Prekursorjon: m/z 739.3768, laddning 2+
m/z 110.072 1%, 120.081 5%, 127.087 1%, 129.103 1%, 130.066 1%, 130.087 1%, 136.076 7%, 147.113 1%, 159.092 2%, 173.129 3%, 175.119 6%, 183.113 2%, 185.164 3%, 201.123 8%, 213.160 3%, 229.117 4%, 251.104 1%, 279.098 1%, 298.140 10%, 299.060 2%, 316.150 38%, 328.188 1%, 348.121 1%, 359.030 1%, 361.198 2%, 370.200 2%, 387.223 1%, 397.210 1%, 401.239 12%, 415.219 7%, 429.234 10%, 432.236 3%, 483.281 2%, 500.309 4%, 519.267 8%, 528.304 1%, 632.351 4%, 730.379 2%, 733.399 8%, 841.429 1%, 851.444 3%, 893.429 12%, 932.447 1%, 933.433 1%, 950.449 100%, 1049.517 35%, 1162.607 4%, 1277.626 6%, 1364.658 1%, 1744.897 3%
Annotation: 159.09: immonium W; 173.13: a2; 175.12: y1; 183.11: b2-H2O; 185.16: internal-LV-CO; 201.12: b2; 213.16: internal-LV; 229.12: internal-DL; 298.14: b3-H2O; 316.15: b3; 328.19: internal-DLV; 361.20: y2; 401.24: a4; 415.22: internal-SDLV; 429.23: b4; 432.24: y3; 500.31: a5; 519.27: y4; 528.30: b5; 632.35: y5; 733.40: y6; 893.43: y7; 932.45: y8-H2O; 933.43: y8-NH3; 950.45: y8; 1049.52: y9; 1162.61: y10; 1277.63: y11; 1364.66: y12
Proposed sequence: LSDLVGC[Carbamidomethyl]TLSAWR (almost certain)
Modifications: carbamidomethylation on C7
Theoretical neutral mass: 1476.7395 Da
Precursor mass error: -0.3 ppm
Matched intensity: 88%
Bonds covered: 12 of 12
Protein: NAD-specific glutamate dehydrogenase (gdhB, Q9HZE0)
Location: 53-65
Protein's organism: Pseudomonas aeruginosa
Observed mass: 1476.739 Da
Residues whose order the peaks leave open: none

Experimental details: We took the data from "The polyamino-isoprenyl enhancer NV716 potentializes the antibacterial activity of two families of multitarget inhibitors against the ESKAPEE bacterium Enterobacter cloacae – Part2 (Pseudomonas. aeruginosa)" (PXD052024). The sample originates from Pseudomonas aeruginosa BWHPSA046. Proteins were cut into peptides with trypsin. The instrument was Q Exactive Plus. Fragment peaks have been charge-reduced to 1+ wherever their charge could be determined.